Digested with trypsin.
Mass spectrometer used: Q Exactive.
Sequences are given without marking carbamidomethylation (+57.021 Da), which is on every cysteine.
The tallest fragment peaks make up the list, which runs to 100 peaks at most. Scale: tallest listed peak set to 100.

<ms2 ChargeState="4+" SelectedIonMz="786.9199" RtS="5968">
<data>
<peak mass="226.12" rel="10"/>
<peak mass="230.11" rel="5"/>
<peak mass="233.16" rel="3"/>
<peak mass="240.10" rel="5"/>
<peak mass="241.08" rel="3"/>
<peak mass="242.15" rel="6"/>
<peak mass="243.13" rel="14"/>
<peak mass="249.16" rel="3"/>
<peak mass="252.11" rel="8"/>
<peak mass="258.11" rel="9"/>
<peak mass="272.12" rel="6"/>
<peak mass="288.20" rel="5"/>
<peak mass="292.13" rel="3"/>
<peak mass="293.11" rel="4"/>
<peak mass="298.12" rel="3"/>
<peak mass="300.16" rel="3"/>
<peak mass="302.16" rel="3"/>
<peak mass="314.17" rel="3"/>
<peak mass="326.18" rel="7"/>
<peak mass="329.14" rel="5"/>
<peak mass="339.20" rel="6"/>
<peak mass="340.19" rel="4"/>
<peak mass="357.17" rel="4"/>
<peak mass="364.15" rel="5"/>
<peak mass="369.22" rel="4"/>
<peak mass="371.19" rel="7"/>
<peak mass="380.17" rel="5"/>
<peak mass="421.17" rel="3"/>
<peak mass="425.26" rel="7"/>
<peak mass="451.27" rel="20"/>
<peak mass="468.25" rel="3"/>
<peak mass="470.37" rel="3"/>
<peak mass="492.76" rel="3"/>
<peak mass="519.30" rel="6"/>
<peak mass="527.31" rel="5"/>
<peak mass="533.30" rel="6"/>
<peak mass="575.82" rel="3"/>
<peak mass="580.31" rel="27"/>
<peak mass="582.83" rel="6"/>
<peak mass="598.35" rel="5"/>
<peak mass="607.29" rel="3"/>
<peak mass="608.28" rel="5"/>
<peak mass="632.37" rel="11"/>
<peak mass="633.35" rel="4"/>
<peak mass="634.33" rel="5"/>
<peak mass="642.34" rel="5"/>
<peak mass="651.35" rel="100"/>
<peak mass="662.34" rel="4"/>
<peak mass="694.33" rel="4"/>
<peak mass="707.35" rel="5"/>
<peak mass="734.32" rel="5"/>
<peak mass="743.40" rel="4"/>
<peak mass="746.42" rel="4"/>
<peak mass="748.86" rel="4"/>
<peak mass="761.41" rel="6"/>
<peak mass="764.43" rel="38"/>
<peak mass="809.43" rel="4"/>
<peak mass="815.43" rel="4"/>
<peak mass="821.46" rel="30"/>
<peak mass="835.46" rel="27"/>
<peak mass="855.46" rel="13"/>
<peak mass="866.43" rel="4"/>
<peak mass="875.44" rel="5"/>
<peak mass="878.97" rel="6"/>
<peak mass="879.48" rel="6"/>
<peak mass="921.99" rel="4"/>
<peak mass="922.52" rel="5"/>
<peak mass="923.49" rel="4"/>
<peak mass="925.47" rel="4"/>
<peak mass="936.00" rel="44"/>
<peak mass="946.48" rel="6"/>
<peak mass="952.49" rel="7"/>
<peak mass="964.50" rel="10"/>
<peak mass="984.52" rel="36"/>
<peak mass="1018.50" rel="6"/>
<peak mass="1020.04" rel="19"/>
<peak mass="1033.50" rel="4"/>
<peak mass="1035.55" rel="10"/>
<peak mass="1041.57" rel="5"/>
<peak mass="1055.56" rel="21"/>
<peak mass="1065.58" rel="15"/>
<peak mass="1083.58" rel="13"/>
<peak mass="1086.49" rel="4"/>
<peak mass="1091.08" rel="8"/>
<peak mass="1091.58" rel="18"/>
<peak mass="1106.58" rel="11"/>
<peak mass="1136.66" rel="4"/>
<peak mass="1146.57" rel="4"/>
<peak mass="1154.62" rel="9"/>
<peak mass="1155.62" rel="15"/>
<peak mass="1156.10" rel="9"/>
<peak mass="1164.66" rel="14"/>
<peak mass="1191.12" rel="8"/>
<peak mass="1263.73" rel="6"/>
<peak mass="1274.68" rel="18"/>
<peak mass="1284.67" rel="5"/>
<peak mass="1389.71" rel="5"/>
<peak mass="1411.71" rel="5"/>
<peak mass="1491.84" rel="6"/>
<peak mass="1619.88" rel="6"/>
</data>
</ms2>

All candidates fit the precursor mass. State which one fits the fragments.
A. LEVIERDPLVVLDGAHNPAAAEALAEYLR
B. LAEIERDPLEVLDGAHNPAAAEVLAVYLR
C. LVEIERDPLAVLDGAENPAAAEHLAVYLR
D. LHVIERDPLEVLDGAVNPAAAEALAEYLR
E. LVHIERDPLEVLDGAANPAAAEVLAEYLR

The answer is LEVIERDPLVVLDGAHNPAAAEALAEYLR, option A.

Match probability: 0.99
Fragment annotation: 288.20 [y2], 451.27 [y3], 580.31 [y4], 651.35 [y5], 326.18 [y5^2], 764.43 [y6], 835.46 [y7], 964.50 [y8], 1035.55 [y9], 1106.58 [y10], 1274.68 [y12], 243.13 [b2], 855.46 [b7], 952.49 [b8], 1065.58 [b9], 533.30 [b9^2], 1164.66 [b10], 582.83 [b10^2], 1263.73 [b11], 632.37 [b11^2], 1491.84 [b13], 746.42 [b13^2], 1619.88 [b15], 936.00 [b17^2], 984.52 [b18^2], 1020.04 [b19^2], 1055.56 [b20^2], 1091.08 [b21^2], 1155.62 [b22^2], 1191.12 [b23^2], 634.33 [y5-17], 946.48 [y8-18], 468.25 [b8-17^2], 1136.66 [a10], 252.11 [internal HN], 272.12 [internal AAE], 293.11 [internal EY], 314.17 [internal EAL], 357.17 [internal LDGA], 364.15 [internal AEY], 380.17 [internal GAHN], 1091.58 [b21^2 isotope]